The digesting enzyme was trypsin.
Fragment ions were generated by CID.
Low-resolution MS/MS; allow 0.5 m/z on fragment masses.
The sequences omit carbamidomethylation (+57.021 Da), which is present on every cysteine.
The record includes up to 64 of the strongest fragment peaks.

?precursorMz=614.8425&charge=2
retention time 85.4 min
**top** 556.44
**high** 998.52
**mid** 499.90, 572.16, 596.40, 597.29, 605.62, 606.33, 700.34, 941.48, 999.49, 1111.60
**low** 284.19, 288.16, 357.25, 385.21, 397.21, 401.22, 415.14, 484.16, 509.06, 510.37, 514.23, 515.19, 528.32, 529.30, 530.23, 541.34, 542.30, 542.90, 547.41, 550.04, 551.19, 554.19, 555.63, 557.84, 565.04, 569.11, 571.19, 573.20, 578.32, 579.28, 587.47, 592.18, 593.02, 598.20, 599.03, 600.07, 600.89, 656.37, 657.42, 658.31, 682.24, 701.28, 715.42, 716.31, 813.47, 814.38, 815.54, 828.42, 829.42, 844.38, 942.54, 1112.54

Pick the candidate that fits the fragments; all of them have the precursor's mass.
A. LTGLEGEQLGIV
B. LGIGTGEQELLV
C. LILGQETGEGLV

Option A, LTGLEGEQLGIV. Count the b and y ions that match: 14 for A, 4 for B and 5 for C.

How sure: 99%
Fragment matches: 998.52 -> b10, 605.62 -> parent-H2O(2+), 999.49 -> b10 iso1, 700.34 -> b7, 1111.60 -> b11, 941.48 -> b9, 529.30 -> y5, 828.42 -> b8, 715.42 -> y7, 1112.54 -> b11 iso1, 514.23 -> b5, 701.28 -> b7 iso1, 401.22 -> y4, 942.54 -> b9 iso1, 288.16 -> y3, 844.38 -> y8, 829.42 -> b8 iso1, 716.31 -> y7 iso1, 530.23 -> y5 iso1, 515.19 -> b5 iso1